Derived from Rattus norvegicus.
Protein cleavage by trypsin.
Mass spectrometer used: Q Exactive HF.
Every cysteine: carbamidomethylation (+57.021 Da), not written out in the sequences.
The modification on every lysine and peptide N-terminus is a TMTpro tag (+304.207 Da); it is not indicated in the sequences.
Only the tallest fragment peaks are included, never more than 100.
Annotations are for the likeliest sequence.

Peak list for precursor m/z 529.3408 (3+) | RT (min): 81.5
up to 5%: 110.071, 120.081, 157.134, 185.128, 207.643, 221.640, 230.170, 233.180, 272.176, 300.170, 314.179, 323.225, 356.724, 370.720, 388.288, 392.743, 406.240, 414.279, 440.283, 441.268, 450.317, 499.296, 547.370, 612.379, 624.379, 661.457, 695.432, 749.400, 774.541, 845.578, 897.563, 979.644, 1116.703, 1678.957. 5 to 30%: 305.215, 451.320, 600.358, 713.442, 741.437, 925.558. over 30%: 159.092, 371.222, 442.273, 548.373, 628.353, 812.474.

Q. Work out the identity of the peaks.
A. {"Imm-H": 110.071, "int. IA-CO": 157.134, "Imm-W": 159.092, "int. IA": 185.128, "b1++": 221.640, "int. WI-CO": 272.176, "int. WI": 300.170, "whole tag": 305.215, "b3++": 371.222, "a1": 414.279, "b1": 442.273, "y1": 451.320, "y2": 548.373, "a2": 600.358, "b2": 628.353, "y3": 661.457, "a3": 713.442, "b3": 741.437, "y4": 774.541, "b4": 812.474, "y5": 845.578, "a5": 897.563, "b5": 925.558}

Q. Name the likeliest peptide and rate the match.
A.
- HWIALIPK	very high

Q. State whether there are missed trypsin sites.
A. No missed cleavages.

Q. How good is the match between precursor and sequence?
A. The calculated value is m/z 529.3406, and the resulting error is +0.3 ppm.

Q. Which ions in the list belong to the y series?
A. y1, y2, y3, y4 and y5.

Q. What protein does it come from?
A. RING finger protein 150 (Rnf150, D3ZV56), residues 115 to 122.